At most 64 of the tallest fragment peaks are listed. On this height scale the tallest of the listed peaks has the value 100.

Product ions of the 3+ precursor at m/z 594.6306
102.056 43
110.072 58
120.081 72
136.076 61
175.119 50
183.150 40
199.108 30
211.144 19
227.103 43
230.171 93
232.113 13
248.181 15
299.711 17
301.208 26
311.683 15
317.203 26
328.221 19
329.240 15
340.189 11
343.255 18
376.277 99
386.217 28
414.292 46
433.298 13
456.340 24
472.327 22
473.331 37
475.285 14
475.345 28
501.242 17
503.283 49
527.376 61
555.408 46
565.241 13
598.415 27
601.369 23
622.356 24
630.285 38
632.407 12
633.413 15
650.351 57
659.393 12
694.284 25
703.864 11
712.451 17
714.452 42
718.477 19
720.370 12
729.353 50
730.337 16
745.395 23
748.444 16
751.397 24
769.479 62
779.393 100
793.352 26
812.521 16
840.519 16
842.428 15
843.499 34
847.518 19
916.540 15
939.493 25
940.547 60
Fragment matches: 175.119 (y1 +R); 565.241 (y4 +DM[+15.9949]Q); 694.284 (y5 +E); 793.352 (y6 +V); 317.203 (b1 +[+229.1629]-S); 503.283 (b2 +W); 650.351 (b3 +F); 779.393 (b4 +E); 386.217 (y3-CH4SO); 501.242 (y4-CH4SO); 630.285 (y5-CH4SO); 729.353 (y6-CH4SO); 939.493 (y8-CH4SO); 475.285 (a2); 622.356 (a3); 751.397 (a4); 340.189 (int EPL); 102.056 (immonium E); 120.081 (immonium F); 230.171 (whole tag)
Leading candidate: [+229.1629]-SWFEPLVEDM[+15.9949]QR
Match probability: 99%
Modified residues: a TMT 6/10/11-plex tag on the N-terminus and oxidation on M10 | Formula: C77[13C]4H121N18[15N]O24S | Theoretical neutral mass: 1780.8657 Da | Explained intensity: 39% | From protein: Apolipoprotein E (APOE, P02649) | Location: 281-292 | Protein's organism: Homo sapiens | Order not fixed by the main ion series: P5-L6, D9-Q11

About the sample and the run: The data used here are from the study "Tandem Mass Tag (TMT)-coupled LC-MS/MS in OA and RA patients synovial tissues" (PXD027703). Taxon: Homo sapiens. The sample: run type: fraction series; material: synovial tissue; mixed groups: rheumatoid arthritis pools and osteoarthritis pools; extract: high pH reversed-phase peptide fraction. The enzyme used for digestion was trypsin. Spectra were acquired by HCD fragmentation; the instrument was Q Exactive.